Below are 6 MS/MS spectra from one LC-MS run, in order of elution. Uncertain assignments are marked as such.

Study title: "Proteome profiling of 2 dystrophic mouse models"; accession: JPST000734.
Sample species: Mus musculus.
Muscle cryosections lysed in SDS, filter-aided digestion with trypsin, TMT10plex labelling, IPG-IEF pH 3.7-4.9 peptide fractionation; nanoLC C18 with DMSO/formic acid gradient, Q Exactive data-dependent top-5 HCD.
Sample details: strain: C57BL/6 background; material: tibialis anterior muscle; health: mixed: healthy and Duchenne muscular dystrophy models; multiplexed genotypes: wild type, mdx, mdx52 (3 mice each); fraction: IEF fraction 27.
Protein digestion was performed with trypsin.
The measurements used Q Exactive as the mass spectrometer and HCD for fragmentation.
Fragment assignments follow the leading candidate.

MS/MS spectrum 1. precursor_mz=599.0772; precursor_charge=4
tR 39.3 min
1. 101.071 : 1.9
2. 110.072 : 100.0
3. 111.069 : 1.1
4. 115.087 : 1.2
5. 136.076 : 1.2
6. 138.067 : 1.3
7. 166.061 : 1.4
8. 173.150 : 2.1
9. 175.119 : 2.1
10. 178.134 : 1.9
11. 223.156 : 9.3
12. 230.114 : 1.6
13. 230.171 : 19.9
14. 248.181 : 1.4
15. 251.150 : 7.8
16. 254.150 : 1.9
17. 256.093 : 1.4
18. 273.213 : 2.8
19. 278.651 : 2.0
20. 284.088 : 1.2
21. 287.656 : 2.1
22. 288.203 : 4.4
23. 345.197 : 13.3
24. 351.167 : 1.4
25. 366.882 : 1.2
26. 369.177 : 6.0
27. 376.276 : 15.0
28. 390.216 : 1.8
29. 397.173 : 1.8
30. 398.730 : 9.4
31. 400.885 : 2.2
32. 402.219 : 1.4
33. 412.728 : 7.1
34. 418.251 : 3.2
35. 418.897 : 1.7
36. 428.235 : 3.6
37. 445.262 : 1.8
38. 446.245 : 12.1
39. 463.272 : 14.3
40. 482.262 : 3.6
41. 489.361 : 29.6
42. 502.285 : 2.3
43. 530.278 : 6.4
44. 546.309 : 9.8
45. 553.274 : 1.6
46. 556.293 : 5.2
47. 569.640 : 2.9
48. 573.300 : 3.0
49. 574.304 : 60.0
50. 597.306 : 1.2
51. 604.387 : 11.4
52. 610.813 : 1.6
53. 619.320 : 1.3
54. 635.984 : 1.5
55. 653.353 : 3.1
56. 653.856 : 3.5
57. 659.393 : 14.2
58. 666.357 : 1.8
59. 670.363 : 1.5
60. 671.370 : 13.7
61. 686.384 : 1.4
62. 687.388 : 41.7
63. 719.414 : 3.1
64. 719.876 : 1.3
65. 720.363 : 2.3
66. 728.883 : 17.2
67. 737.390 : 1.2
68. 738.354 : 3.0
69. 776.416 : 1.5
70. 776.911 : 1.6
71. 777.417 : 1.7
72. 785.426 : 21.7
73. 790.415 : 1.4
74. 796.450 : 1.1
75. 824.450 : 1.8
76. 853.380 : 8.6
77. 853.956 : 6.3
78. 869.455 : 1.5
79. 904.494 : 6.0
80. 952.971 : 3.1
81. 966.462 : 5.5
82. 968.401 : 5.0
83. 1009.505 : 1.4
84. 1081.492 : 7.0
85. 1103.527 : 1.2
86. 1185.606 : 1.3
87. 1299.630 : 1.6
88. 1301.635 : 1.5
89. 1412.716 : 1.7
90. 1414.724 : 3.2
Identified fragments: [(376.276, "y1+"), (489.361, "y2+"), (604.387, "y3+"), (719.414, "y4+"), (904.494, "y6+"), (671.370, "y10++"), (728.883, "y11++"), (785.426, "y12++"), (853.956, "y13++"), (569.640, "y13+++"), (345.197, "b1+"), (446.245, "b2+"), (574.304, "b3+"), (687.388, "b4+"), (824.450, "b5+"), (412.728, "b5++"), (610.813, "b9++"), (597.306, "b14+++"), (952.971, "b15++"), (1009.505, "b16++"), (719.876, "y11-H2O++"), (720.363, "y11-NH3++"), (776.416, "y12-H2O++"), (776.911, "y12-NH3++"), (428.235, "b2-H2O+"), (556.293, "b3-H2O+"), (670.363, "b4-NH3+"), (418.251, "a2+"), (546.309, "a3+"), (659.393, "a4+"), (796.450, "a5+"), (223.156, "internal LH-CO"), (230.114, "internal TQ"), (251.150, "internal LH"), (284.088, "internal DD[Dehydrated]A"), (397.173, "internal LDD[Dehydrated]A"), (101.071, "imm Q"), (110.072, "imm H"), (230.171, "tag ion"), (777.417, "y12-NH3++ isotope")]
Top hit: [TMT6plex]-DTQLHLDD[Dehydrated]ALRGQDDLK[TMT6plex] - 80%

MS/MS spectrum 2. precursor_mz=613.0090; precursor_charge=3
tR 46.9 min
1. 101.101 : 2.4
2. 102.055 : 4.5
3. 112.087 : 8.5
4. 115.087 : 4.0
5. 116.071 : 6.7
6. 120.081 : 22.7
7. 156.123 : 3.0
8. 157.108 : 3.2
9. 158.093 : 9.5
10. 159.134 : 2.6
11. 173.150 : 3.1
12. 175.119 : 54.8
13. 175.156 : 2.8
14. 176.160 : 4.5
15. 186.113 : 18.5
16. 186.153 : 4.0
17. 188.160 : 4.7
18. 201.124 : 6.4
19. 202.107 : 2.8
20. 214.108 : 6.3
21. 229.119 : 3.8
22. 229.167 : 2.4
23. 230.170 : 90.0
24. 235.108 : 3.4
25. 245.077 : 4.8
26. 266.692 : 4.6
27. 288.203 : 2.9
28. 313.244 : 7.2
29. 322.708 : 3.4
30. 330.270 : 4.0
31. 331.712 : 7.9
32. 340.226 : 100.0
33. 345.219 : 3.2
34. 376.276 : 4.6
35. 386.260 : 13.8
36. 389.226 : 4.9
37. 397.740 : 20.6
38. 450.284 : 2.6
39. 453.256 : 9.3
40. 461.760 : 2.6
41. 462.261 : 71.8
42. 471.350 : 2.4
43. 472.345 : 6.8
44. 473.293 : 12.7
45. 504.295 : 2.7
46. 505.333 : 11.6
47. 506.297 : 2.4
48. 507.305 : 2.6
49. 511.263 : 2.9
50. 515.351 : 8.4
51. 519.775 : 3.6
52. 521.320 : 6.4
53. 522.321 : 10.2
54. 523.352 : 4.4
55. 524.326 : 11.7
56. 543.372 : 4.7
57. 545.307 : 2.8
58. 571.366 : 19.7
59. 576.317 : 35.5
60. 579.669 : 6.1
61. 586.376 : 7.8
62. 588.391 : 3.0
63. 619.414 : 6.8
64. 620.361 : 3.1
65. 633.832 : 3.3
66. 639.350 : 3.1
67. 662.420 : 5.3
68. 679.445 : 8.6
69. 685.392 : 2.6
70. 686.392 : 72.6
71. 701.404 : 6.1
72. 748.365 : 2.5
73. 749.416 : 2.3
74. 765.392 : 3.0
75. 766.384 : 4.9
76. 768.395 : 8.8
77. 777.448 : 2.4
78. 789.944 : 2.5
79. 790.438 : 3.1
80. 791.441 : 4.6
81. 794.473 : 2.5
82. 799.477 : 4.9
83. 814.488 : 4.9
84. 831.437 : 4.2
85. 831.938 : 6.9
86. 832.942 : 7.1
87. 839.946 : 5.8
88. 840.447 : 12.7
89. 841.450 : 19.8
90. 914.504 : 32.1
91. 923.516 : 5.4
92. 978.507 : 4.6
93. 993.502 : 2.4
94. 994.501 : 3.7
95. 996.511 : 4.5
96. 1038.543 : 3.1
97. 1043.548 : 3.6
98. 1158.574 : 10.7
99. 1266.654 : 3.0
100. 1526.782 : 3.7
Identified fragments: [(175.119, "y1+"), (266.692, "y2++"), (679.445, "y3+"), (340.226, "y3++"), (794.473, "y4+"), (397.740, "y4++"), (923.516, "y5+"), (462.261, "y5++"), (1038.543, "y6+"), (519.775, "y6++"), (576.317, "y7++"), (1266.654, "y8+"), (633.832, "y8++"), (571.366, "b2+"), (686.392, "b3+"), (799.477, "b4+"), (914.504, "b5+"), (1043.548, "b6+"), (1158.574, "b7+"), (157.108, "y1-H2O+"), (158.093, "y1-NH3+"), (515.351, "y2-NH3+"), (662.420, "y3-NH3+"), (331.712, "y3-NH3++"), (777.448, "y4-NH3+"), (389.226, "y4-NH3++"), (453.256, "y5-H2O++"), (511.263, "y6-NH3++"), (543.372, "a2+"), (201.124, "internal DI-CO"), (229.119, "internal DI"), (245.077, "internal DE"), (505.333, "internal FK[TMT6plex]"), (620.361, "internal DFK[TMT6plex]"), (102.055, "imm E"), (112.087, "imm R-NH3"), (120.081, "imm F"), (230.170, "tag ion")]
Top hit: [TMT6plex]-LK[Succinyl]DIDEDFK[TMT6plex]R - 90%
Explained intensity: 67%
Cleavages seen: 8 of 9

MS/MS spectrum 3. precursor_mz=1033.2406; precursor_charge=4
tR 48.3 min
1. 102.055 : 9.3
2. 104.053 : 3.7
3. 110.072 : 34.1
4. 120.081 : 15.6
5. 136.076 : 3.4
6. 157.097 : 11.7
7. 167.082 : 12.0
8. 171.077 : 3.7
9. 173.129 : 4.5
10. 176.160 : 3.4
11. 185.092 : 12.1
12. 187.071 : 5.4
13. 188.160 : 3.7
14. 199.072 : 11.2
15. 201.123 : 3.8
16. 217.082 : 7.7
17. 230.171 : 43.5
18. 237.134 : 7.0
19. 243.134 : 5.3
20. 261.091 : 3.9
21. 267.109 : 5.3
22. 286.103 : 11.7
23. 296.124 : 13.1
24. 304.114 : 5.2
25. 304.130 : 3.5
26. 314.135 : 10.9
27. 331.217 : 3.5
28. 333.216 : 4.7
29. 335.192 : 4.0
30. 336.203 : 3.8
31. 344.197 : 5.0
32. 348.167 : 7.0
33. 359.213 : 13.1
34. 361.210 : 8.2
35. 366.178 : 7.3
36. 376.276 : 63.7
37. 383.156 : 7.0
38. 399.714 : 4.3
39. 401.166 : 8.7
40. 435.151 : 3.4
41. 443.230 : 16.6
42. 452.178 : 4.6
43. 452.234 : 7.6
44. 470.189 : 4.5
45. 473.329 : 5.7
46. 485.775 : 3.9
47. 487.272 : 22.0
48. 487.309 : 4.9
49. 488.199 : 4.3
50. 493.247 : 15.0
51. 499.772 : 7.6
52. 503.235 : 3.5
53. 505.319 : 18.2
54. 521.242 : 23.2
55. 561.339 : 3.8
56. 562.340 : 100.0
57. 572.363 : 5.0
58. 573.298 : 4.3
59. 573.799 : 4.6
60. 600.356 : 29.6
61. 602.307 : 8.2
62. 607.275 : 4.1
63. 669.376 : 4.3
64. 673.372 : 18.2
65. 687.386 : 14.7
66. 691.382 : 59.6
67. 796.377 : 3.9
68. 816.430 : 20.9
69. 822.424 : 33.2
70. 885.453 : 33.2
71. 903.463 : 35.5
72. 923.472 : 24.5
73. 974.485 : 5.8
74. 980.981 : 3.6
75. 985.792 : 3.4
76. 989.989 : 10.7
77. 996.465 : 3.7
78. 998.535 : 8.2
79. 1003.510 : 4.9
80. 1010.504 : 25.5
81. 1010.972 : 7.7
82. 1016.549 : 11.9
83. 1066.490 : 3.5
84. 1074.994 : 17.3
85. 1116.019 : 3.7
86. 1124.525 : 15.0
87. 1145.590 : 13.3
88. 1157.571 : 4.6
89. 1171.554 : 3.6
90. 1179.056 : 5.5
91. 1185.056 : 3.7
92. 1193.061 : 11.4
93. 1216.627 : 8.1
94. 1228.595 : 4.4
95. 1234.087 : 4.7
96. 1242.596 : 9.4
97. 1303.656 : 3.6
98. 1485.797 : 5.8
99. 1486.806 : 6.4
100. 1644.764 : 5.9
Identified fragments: [(376.276, "y1+"), (505.319, "y2+"), (562.340, "y3+"), (691.382, "y4+"), (822.424, "y5+"), (923.472, "y6+"), (1010.504, "y7+"), (1157.571, "y8+"), (1644.764, "y13+"), (359.213, "b1+"), (487.272, "b2+"), (600.356, "b3+"), (687.386, "b4+"), (816.430, "b5+"), (903.463, "b6+"), (1016.549, "b7+"), (1145.590, "b8+"), (1216.627, "b9+"), (1303.656, "b10+"), (1074.994, "b17++"), (1124.525, "b18++"), (1193.061, "b19++"), (1242.596, "b20++"), (487.309, "y2-H2O+"), (673.372, "y4-H2O+"), (669.376, "b4-H2O+"), (885.453, "b6-H2O+"), (998.535, "b7-H2O+"), (1116.019, "b18-NH3++"), (1234.087, "b20-NH3++"), (331.217, "a1+"), (572.363, "a3+"), (157.097, "internal PS-CO"), (167.082, "internal PS-H2O"), (173.129, "internal LS-CO"), (185.092, "internal PS"), (187.071, "internal GE"), (199.072, "internal SE-H2O"), (201.123, "internal LS"), (217.082, "internal SE"), (237.134, "internal VH"), (243.134, "internal IE"), (261.091, "internal ME"), (267.109, "internal HE"), (286.103, "internal SES-H2O"), (296.124, "internal PSE-H2O"), (304.114, "internal SES"), (314.135, "internal PSE"), (336.203, "internal VHV"), (348.167, "internal HEV-H2O"), (366.178, "internal HEV"), (401.166, "internal PSES"), (488.199, "internal PSESS"), (503.235, "internal HEVH"), (102.055, "imm E"), (104.053, "imm M"), (110.072, "imm H"), (120.081, "imm F"), (136.076, "imm Y"), (230.171, "tag ion")]
Top hit: [TMT6plex]-EQLSESIEASGEETYHEVHVPSESSFSTMEGEK[TMT6plex] at M+2 - 99%
Explained intensity: 79%
Cleavages seen: 22 of 32

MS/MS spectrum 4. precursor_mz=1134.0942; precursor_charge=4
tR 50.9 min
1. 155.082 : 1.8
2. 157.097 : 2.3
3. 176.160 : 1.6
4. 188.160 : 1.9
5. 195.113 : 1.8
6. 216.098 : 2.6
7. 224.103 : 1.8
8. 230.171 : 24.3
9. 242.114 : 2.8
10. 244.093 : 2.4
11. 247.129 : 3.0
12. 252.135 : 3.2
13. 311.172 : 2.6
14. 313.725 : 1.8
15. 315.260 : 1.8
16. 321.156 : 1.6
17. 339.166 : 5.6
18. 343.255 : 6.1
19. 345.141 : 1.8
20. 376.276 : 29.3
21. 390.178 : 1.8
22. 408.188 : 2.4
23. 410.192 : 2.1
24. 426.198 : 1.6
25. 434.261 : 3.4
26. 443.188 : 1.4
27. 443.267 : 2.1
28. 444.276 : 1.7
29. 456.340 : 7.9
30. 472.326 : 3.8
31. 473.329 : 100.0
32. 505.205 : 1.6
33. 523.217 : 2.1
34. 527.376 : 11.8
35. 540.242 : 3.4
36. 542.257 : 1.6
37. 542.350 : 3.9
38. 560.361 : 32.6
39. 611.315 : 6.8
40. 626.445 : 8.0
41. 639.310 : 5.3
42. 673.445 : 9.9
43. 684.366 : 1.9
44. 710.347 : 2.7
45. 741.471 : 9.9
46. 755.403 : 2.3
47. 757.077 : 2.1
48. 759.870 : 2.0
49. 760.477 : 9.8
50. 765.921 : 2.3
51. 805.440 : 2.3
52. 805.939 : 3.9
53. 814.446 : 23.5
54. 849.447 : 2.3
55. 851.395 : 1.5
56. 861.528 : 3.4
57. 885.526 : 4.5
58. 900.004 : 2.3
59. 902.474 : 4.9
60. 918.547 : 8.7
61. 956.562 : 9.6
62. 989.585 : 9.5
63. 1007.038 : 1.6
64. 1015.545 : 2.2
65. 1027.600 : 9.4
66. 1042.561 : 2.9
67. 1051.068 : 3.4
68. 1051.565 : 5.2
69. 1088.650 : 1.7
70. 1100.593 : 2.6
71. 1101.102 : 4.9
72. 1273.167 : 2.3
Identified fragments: [(376.276, "y1+"), (473.329, "y2+"), (560.361, "y3+"), (673.445, "y4+"), (760.477, "y5+"), (861.528, "y6+"), (918.547, "y7+"), (989.585, "y8+"), (1088.650, "y9+"), (765.921, "y14++"), (814.446, "y15++"), (343.255, "b1+"), (456.340, "b2+"), (527.376, "b3+"), (626.445, "b4+"), (741.471, "b5+"), (885.526, "b7+"), (956.562, "b8+"), (1027.600, "b9+"), (900.004, "b14++"), (1015.545, "b17++"), (1051.068, "b18++"), (1100.593, "b19++"), (542.350, "y3-H2O+"), (805.440, "y15-H2O++"), (805.939, "y15-NH3++"), (849.447, "y16-NH3++"), (1007.038, "b17-NH3++"), (315.260, "a1+"), (155.082, "internal PG"), (195.113, "internal PP"), (216.098, "internal TN"), (224.103, "internal PGS-H2O"), (242.114, "internal PGS"), (244.093, "internal NE"), (252.135, "internal PPG"), (339.166, "internal SPPG"), (345.141, "internal TNE"), (426.198, "internal PPGSS"), (443.188, "internal PGSSN"), (540.242, "internal PPGSSN"), (542.257, "internal PGSSNV"), (230.171, "tag ion"), (1051.565, "b18++ isotope"), (1101.102, "b19++ isotope")]
Top hit: [TMT6plex]-LLAVDSGAAPSDDK[TMT6plex]GSSAVTNELC[Carbamidomethyl]SPPGSSNVAGTSLSPK[TMT6plex] at M+2 - 95%; else [TMT6plex]-LLAVDSGAAPSDDK[TMT6plex]GSSAVTN[Deamidated]ELC[Carbamidomethyl]SPPGSSNVAGTSLSPK[TMT6plex] at M+1 - 5%
A deamidated peptide is hard to tell from a heavier isotope of the unmodified one.
Explained intensity: 85%
Cleavages seen: 23 of 39

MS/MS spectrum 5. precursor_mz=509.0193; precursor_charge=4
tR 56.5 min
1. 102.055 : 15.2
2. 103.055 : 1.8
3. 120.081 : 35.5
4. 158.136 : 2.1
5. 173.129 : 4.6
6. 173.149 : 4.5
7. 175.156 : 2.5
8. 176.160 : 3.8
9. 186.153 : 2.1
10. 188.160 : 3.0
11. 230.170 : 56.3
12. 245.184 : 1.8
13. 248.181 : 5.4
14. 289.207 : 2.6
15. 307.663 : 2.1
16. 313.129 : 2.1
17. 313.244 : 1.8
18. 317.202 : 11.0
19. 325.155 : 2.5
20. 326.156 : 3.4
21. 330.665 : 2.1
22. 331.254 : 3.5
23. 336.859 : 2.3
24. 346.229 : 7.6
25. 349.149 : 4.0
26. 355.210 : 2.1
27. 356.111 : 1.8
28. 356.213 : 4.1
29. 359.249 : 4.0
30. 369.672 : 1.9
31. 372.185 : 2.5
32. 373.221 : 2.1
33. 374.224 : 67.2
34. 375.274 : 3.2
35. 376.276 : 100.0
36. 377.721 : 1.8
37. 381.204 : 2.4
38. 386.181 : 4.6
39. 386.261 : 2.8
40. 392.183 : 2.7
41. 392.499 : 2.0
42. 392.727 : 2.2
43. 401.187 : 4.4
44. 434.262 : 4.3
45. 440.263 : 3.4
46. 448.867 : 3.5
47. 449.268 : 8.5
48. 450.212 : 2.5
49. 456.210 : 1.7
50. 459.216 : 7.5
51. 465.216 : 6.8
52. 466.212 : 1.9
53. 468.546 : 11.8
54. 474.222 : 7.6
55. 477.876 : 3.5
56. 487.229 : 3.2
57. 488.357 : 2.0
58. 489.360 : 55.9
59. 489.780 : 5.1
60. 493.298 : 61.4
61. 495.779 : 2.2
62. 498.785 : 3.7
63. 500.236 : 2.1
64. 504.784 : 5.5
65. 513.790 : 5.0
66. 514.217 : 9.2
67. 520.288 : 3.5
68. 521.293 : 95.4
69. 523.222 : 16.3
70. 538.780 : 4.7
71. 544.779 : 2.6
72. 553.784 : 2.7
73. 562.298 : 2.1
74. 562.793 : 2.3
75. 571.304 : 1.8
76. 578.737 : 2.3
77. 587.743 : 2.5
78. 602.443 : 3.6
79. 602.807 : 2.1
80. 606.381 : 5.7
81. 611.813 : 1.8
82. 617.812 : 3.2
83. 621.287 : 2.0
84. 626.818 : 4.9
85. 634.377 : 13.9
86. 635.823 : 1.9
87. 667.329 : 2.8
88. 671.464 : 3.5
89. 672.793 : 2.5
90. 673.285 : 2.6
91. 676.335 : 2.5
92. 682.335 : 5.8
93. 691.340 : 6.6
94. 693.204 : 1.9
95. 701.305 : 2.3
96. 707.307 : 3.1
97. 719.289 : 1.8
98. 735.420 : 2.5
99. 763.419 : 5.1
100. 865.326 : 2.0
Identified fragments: no assignments
Top hit: no reliable match

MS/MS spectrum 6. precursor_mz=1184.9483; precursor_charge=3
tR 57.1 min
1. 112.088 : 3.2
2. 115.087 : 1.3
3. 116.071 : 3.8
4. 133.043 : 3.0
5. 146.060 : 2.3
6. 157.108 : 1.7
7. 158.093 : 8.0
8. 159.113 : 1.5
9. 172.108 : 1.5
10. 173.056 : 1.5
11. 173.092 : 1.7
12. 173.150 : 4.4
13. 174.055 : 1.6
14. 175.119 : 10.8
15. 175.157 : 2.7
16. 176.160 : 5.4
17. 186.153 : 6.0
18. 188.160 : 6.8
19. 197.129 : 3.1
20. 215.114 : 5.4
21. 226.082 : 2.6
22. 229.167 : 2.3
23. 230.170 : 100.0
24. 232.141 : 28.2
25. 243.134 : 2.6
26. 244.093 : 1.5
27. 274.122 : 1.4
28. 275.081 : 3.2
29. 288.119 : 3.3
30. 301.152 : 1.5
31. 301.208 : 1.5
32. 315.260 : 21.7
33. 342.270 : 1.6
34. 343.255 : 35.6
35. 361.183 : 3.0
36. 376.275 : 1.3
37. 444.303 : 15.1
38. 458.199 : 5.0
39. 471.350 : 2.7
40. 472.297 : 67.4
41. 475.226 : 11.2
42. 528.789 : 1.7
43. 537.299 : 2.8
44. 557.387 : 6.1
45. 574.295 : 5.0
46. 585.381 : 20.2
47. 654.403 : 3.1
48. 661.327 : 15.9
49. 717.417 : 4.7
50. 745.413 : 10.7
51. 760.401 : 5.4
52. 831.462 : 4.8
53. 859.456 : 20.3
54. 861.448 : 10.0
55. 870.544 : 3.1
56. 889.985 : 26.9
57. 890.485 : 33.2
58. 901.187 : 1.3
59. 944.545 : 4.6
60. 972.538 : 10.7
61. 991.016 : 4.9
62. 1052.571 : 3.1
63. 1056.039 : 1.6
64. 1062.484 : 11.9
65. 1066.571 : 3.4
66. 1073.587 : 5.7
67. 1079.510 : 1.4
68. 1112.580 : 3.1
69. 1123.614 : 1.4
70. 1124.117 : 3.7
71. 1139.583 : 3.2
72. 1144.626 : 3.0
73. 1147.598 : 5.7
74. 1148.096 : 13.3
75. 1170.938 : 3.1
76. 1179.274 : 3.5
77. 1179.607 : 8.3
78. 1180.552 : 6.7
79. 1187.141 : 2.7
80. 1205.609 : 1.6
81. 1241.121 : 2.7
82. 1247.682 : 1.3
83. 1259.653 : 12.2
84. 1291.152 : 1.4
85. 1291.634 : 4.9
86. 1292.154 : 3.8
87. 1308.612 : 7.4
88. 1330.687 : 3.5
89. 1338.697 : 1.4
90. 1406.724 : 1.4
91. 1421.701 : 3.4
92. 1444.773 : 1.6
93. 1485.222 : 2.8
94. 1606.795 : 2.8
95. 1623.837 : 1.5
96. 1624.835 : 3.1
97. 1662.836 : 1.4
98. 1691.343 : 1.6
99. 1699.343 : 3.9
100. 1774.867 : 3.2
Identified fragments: [(175.119, "y1+"), (232.141, "y2+"), (361.183, "y3+"), (475.226, "y4+"), (574.295, "y5+"), (661.327, "y6+"), (760.401, "y7+"), (861.448, "y8+"), (1079.510, "y9+"), (1180.552, "y10+"), (1308.612, "y11+"), (1421.701, "y12+"), (889.985, "y13++"), (991.016, "y15++"), (1147.598, "y18++"), (1291.152, "y21++"), (343.255, "b1+"), (472.297, "b2+"), (585.381, "b3+"), (745.413, "b4+"), (859.456, "b5+"), (972.538, "b6+"), (1073.587, "b7+"), (1144.626, "b8+"), (1259.653, "b9+"), (1330.687, "b10+"), (1774.867, "b14+"), (1066.571, "b15++"), (1187.141, "b17++"), (157.108, "y1-H2O+"), (158.093, "y1-NH3+"), (215.114, "y2-NH3+"), (458.199, "y4-NH3+"), (1062.484, "y9-NH3+"), (1338.697, "y22-H2O++"), (315.260, "a1+"), (444.303, "a2+"), (557.387, "a3+"), (717.417, "a4+"), (831.462, "a5+"), (944.545, "a6+"), (1179.274, "parent-NH3+++"), (173.092, "internal TA"), (226.082, "internal NE-H2O"), (243.134, "internal EI"), (244.093, "internal NE"), (274.122, "internal IC[Carbamidomethyl]"), (275.081, "internal C[Carbamidomethyl]N"), (288.119, "internal TAD"), (301.152, "internal SVN"), (471.350, "internal K[TMT6plex]L"), (112.088, "imm R-NH3"), (133.043, "imm C(cam)"), (230.170, "tag ion"), (890.485, "y13++ isotope"), (1148.096, "y18++ isotope"), (1179.607, "parent-NH3+++ isotope")]
Top hit: [TMT6plex]-LEIC[Carbamidomethyl]NLTADALESDK[TMT6plex]LQTW[Dioxidation]TVSVNEGR - 90%
Explained intensity: 84%
Cleavages seen: 24 of 26